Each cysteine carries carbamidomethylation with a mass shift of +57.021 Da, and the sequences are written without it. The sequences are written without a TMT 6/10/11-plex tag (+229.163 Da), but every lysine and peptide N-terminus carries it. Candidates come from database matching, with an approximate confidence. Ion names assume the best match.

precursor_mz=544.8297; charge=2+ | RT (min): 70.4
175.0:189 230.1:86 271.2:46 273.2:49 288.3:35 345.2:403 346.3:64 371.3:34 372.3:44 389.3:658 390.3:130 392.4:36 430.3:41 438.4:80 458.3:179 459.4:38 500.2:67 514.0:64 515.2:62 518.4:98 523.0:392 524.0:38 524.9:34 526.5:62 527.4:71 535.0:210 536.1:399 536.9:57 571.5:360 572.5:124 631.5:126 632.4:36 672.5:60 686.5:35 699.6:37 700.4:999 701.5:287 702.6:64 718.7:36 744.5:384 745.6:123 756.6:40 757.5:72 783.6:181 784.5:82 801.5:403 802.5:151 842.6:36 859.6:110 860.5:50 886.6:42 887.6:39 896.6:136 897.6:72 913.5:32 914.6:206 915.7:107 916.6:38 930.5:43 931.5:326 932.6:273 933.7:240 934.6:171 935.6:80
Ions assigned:
mz,ion
271.2,y2-NH3
288.3,y2
345.2,b1
371.3,y3-H2O
372.3,y3-NH3
389.3,y3
390.3,y3 M+1
430.3,a2
458.3,b2
459.4,b2 M+1
500.2,y4-H2O
518.4,y4
536.1,prec-H2O(2+)
571.5,b3
572.5,b3 M+1
631.5,y5
632.4,y5 M+1
700.4,b4
701.5,b4 M+1
744.5,y6
745.6,y6 M+1
801.5,b5
802.5,b5 M+1
886.6,a6
896.6,b6-H2O
897.6,b6-H2O M+1
914.6,b6
915.7,b6 M+1
Interpretation: DIIETLR
Est. probability: 0.85
Not ruled out: DLLETLR, 0.10
Modifications: only the fixed ones
Calculated monoisotopic mass: 1087.6440 Da
Precursor error: +0.8 ppm
Share of listed intensity explained: 62%
Cleavages seen: 6 of 6

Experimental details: The sample under study is from Synechococcus elongatus PCC 7942 = FACHB-805. Sample conditions: strain: PCC 7942; time: dawn; extract: soluble supernatant fraction. Digest: trypsin. Instrument: Orbitrap Fusion Lumos, CID. Expect fragment mass errors of up to 0.5 m/z.